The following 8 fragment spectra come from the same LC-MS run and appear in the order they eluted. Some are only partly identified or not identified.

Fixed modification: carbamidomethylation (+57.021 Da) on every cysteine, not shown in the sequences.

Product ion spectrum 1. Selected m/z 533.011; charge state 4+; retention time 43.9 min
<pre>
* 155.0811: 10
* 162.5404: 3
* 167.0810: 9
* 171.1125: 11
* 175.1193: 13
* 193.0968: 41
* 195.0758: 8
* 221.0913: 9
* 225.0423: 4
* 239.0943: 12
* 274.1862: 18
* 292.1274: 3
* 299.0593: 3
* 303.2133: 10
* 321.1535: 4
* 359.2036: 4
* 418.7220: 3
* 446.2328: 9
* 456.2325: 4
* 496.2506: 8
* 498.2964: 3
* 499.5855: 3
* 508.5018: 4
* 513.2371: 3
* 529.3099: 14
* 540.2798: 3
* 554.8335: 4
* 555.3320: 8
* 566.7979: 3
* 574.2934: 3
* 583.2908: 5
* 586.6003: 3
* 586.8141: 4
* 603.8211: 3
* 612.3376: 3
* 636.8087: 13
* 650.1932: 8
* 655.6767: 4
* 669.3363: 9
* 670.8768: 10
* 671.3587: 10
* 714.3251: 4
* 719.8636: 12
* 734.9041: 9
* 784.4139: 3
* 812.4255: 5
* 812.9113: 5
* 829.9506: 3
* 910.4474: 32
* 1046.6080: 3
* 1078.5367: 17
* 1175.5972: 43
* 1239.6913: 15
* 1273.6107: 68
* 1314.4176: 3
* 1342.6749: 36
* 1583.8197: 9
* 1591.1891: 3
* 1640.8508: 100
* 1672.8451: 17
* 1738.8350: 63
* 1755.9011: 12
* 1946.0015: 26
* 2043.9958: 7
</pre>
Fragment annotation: 1640.8508 y14-H3PO4 | 1738.8350 y14 | 1239.6913 y10-H3PO4 | 529.3099 y4 | 175.1193 y1 | 719.8636 y11++ | 171.1125 b2 | 670.8768 y11-H3PO4++ | 303.2133 y2 | 1583.8197 y13-H3PO4 | 734.9041 y12-H3PO4++ | 669.3363 y10++ | 554.8335 y9-H3PO4++ | 612.3376 y5-H3PO4 | 603.8211 y9++ | 498.2964 y8-H3PO4++
Top candidate: AVGYGDQTMLVQRT[+79.9663]PEKR
Chance of being right: 0.99
Alternative assignments: none found
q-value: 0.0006
Observed mass: 2128.015 Da

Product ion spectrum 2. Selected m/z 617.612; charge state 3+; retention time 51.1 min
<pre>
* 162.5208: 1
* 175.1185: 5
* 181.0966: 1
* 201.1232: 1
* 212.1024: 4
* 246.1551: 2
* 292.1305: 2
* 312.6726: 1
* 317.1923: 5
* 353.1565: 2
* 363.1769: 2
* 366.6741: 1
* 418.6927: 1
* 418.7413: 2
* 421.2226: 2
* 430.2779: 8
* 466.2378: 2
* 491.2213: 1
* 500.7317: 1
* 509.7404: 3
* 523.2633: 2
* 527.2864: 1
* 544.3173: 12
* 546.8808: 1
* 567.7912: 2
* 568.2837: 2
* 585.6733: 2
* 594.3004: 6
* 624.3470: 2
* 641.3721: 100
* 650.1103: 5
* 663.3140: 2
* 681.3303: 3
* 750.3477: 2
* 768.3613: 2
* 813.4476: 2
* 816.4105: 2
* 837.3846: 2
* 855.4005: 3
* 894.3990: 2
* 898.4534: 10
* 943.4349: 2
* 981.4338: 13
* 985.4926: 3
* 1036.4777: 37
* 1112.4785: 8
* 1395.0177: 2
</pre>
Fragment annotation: 641.3721 y6 | 981.4338 b12-H3PO4 | 544.3173 y5 | 898.4534 y9-H3PO4 | 1112.4785 b13-H3PO4 | 430.2779 y4 | 594.3004 b7 | 175.1185 y1 | 317.1923 y3 | 212.1024 internal PN | 985.4926 y10-H3PO4 | 681.3303 b8 | 855.4005 b10 | 750.3477 b9-H2O | 466.2378 b5 | 523.2633 b6 | 768.3613 b9 | 837.3846 b10-H2O | 894.3990 b11-H2O | 246.1551 y2 | 624.3470 y6-NH3 | 353.1565 b4 | 421.2226 y8-H3PO4++ | 663.3140 b8-H2O | 491.2213 b12-H3PO4++ | 312.6726 y6-NH3++ | 527.2864 y5-NH3
Top candidate: SAGHLGASSSGS[+79.9663]MPNLAAR
Chance of being right: 0.95
Alternative assignments: SAGHLGASSS[+79.9663]GSMPNLAAR - 0.05
These differ only in where the modification sits.
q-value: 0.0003
Observed mass: 1849.814 Da

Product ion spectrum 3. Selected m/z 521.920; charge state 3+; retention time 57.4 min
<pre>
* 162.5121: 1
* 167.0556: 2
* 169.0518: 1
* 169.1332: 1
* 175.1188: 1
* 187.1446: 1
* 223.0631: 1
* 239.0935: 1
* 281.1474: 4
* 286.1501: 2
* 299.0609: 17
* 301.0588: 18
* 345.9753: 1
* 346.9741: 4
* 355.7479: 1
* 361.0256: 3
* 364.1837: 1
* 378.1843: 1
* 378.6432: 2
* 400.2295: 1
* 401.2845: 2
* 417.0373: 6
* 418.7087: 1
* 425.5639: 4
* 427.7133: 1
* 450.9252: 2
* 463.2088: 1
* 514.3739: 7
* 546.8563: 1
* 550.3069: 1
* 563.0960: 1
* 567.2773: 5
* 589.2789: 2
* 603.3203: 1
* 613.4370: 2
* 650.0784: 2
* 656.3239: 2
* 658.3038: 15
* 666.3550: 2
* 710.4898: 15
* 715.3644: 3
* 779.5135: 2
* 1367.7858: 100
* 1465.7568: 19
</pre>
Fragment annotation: 710.4898 y6 | 514.3739 y4 | 286.1501 b2 | 779.5135 y7-H3PO4 | 401.2845 y3 | 589.2789 b5-H3PO4 | 378.6432 b6-H3PO4++ | 613.4370 y5 | 355.7479 y6++ | 175.1188 y1
Top candidate: REPS[+79.9663]HS[+79.9663]PVLILR
Chance of being right: 0.90
Alternative assignments: none found
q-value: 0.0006
Observed mass: 1562.738 Da

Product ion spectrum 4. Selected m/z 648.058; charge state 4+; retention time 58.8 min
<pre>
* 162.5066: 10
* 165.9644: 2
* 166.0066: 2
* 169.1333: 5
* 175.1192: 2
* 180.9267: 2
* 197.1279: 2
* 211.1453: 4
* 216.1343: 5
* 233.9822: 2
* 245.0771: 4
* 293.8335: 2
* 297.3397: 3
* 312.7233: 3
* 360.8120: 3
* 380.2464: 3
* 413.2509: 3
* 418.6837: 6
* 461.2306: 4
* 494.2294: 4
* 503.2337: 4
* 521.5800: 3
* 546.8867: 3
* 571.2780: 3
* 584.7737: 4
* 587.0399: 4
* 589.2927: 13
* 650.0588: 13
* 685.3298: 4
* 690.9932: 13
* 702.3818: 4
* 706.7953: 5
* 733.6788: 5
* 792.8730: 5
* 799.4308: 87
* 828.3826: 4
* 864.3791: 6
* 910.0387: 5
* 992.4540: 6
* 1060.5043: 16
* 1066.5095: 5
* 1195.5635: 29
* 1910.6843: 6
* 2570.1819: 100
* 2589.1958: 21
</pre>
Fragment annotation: 799.4308 y7 | 2589.1958 precursor | 589.2927 y5 | 992.4540 b16-NH3++ | 706.7953 b11++ | 792.8730 y13++ | 702.3818 y6 | 245.0771 b2 | 461.2306 y4 | 587.0399 y19++++ | 503.2337 b8++ | 494.2294 b8-H2O++ | 571.2780 y5-H2O
Top candidate: EDFKDRVDEYDYSKPLQGQEK
Chance of being right: 0.90
Alternative assignments: none found
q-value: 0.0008
Observed mass: 2588.203 Da

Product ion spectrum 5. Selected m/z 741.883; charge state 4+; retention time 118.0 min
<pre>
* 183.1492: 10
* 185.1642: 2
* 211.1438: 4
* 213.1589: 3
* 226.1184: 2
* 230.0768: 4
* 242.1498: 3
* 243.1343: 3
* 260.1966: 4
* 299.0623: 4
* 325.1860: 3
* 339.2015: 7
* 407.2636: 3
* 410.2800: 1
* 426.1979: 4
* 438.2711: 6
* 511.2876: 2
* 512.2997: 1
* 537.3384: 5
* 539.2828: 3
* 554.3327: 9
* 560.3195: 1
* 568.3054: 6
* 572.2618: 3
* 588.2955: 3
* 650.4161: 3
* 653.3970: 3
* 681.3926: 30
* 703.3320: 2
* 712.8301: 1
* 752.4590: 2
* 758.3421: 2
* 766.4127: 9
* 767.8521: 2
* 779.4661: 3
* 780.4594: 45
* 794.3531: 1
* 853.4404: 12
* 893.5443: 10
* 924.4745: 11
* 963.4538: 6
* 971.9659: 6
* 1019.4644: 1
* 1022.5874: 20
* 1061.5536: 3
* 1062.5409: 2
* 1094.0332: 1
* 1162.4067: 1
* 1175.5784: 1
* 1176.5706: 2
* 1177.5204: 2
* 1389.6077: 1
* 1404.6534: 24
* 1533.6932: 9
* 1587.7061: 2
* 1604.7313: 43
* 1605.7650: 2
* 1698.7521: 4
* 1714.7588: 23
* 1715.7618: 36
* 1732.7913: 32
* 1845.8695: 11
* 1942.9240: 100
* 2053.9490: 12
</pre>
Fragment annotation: 1942.9240 y18 | 780.4594 b8 | 1604.7313 y15 | 1715.7618 y16-NH3 | 1732.7913 y16 | 681.3926 b7 | 1404.6534 y13 | 1022.5874 b10 | 853.4404 y7 | 2053.9490 y19-H2O | 924.4745 y8 | 1845.8695 y17 | 183.1492 internal PI-CO | 893.5443 b9 | 554.3327 y4 | 1533.6932 y14 | 766.4127 y6 | 339.2015 internal PIQ | 568.3054 b6 | 971.9659 y18++ | 963.4538 y18-NH3++ | 438.2711 b9-H2O++ | 537.3384 internal PVAGIV | 230.0768 internal DN | 211.1438 internal PI | 260.1966 y2 | 539.2828 internal PIQAE | 588.2955 y10++ | 653.3970 a7 | 243.1343 internal IE | 407.2636 y3 | 325.1860 internal PVAG | 242.1498 internal IQ | 213.1589 internal IV | 226.1184 b2-H2O | 185.1642 internal IV-CO | 758.3421 y14-H2O++ | 511.2876 b5 | 1587.7061 y15-NH3 | 1175.5784 y10 | 794.3531 y15-NH3++ | 560.3195 b11++
Top candidate: DKPVAGIVIEPIQAEGGDNHASPDFFIK
Chance of being right: 0.99
Alternative assignments: none found
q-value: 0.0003
Observed mass: 2963.503 Da

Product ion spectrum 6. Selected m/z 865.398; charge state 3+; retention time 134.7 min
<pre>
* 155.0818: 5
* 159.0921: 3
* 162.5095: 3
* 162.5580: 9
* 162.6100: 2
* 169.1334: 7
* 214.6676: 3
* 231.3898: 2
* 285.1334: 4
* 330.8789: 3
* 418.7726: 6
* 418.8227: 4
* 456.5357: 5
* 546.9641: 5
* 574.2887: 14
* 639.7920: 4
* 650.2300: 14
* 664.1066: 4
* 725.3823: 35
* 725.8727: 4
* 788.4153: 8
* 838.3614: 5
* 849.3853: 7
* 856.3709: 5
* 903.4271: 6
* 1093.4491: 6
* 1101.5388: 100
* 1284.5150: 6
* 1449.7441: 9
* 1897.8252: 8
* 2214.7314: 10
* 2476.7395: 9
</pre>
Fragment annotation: 1101.5388 y9 | 788.4153 y6 | 1093.4491 b9 | 903.4271 y7 | 155.0818 internal GP | 285.1334 b2 | 159.0921 imm(W)
Top candidate: FHDTSS[+79.9663]PLQFGPVPTDCPWVVK
Chance of being right: 0.45
Alternative assignments: FHDTS[+79.9663]SPLQFGPVPTDCPWVVK - 0.10
These differ only in where the modification sits.
Observed mass: 2593.172 Da

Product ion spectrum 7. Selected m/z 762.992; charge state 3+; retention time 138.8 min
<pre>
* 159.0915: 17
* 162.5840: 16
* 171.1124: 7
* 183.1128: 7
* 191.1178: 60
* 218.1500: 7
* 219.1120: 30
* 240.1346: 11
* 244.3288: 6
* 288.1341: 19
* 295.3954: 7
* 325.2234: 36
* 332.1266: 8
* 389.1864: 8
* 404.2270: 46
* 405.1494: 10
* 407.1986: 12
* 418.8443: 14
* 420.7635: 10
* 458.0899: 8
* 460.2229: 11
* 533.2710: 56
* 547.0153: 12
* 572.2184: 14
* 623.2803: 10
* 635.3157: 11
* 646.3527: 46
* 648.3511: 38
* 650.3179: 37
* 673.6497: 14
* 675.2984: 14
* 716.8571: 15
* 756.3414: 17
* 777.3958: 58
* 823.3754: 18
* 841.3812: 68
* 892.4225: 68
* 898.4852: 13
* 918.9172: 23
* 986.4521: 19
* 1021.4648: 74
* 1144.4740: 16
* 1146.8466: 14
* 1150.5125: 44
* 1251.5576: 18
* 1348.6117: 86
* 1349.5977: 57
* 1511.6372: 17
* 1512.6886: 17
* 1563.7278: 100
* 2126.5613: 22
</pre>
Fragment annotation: 1348.6117 y11 | 1021.4648 y8 | 841.3812 b7-H3PO4 | 892.4225 y7 | 191.1178 a2 | 777.3958 y6 | 533.2710 y4 | 404.2270 y3 | 646.3527 y5 | 1150.5125 y9 | 219.1120 b2 | 288.1341 b3-H3PO4 | 1251.5576 y10 | 159.0915 imm(W) | 756.3414 y12++ | 572.2184 internal PTEED | 218.1500 y2
Top candidate: FAS[+79.9663]FDKYPTEEDMIEWAK
Chance of being right: 0.99
Alternative assignments: none found
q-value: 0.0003
Observed mass: 2285.954 Da

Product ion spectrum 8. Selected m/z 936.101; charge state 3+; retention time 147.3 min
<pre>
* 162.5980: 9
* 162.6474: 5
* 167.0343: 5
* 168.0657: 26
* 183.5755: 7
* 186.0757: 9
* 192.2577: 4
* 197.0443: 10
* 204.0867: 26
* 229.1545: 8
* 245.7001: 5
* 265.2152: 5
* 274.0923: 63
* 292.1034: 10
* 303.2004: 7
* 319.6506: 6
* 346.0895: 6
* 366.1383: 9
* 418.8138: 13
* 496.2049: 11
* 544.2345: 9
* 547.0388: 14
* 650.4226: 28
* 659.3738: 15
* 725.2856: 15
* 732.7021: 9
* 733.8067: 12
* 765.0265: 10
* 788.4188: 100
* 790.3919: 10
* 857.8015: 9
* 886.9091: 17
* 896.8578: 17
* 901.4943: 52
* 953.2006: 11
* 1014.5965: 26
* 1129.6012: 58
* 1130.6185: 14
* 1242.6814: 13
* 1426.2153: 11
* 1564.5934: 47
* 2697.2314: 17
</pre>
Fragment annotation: 788.4188 y7 | 1129.6012 y10 | 901.4943 y8 | 1564.5934 b12 | 1014.5965 y9 | 896.8578 b14++ | 725.2856 b11++ | 659.3738 y6 | 1242.6814 y11 | 733.8067 b12-H3PO4++ | 496.2049 b7++ | 544.2345 b8-NH3++ | 229.1545 y2-NH3 | 303.2004 y3 | 346.0895 internal DDD
Top candidate: KRS[+79.9663]FNDYLDDDDLDLIEENLGVK
Chance of being right: 0.55
Alternative assignments: KRSFNDY[+79.9663]LDDDDLDLIEENLGVK - 0.30
These differ only in where the modification sits.
Observed mass: 2805.281 Da

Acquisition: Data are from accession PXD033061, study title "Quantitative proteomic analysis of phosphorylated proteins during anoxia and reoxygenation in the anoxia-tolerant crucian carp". Organism(s): Carassius carassius. Sample details: material: brain; extract: phosphopeptides (TiO2 enrichment). Proteolytic enzyme: trypsin. Run on Q Exactive.